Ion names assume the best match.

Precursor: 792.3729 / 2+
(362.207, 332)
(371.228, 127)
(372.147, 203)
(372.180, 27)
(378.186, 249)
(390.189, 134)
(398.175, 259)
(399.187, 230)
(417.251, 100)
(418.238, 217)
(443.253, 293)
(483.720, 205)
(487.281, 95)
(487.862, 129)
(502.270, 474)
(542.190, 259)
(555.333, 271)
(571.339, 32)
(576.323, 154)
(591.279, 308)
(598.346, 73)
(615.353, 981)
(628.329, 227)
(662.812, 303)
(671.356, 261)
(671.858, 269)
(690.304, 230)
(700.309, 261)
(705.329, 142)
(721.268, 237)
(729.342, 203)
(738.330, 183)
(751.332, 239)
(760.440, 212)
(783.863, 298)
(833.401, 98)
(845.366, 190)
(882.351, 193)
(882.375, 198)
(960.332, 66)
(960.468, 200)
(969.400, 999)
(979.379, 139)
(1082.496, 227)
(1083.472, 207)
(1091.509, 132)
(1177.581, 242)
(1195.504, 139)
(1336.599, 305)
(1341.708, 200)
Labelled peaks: y3+ (362.207); int KEL (371.228); int ELLS (443.253); b4+ (502.270); b5+ (615.353); y11++ (662.812); y6+ (751.332); precursor-NH3++ (783.863); y7+ (882.375); y8+ (969.400); y9+ (1082.496); b9+ (1091.509); y10-H2O+ (1177.581); b11+ (1336.599)
ID: MKELLSMEEMNTK (99%)
PTMs: none
Mass error: -5.8 ppm
Matched intensity: 44%
Cleavages seen: 8 of 12
Source protein: Uncharacterized protein (CHLRE_02g077200v5, A0A2K3E093)
Species: Chlamydomonas reinhardtii

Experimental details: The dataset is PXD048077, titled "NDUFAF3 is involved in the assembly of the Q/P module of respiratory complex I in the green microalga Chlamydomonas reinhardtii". Biological source: Chlamydomonas reinhardtii. Experimental condition: material: purified mitochondria; extract: immunoprecipitation eluate. The proteins were cleaved with trypsin. Measured on Q Exactive.